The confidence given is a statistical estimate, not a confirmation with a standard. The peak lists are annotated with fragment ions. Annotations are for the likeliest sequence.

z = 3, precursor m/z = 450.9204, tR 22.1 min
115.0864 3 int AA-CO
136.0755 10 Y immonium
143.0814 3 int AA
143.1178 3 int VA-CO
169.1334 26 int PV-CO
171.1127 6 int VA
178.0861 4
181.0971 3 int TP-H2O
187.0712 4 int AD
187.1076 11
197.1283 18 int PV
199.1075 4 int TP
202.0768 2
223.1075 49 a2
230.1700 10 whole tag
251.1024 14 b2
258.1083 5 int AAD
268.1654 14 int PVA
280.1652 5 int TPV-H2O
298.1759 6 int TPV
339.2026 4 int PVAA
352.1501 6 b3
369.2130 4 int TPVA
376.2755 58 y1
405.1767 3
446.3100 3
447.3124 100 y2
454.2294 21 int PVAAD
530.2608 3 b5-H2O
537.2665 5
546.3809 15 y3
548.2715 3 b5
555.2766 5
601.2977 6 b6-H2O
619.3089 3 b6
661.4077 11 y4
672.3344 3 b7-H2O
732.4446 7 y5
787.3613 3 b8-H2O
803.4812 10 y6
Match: SYTPVAADVAK[+229.1629] (prob. 0.99)
Mods: a TMT 6/10/11-plex tag on K11 | Theoretical neutral mass: 1349.7394 Da | Error: -0.0 ppm | Explained intensity: 93% | Cleavages seen: 8 of 10 | Protein match: Elongation factor Ts (tsf, A0A1Z3W582) | Residues the ladder does not order: S1-Y2, P4-V5

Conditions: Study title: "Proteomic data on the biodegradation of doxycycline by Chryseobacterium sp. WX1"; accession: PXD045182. In terms of species, the sample is from Chryseobacterium sp. P567. Experimental condition: strain: WX1; material: cells; time: 24 h; medium: doxycycline degradation medium. Proteolysis was carried out with trypsin. Instrument and fragmentation method: Orbitrap Exploris 480, HCD.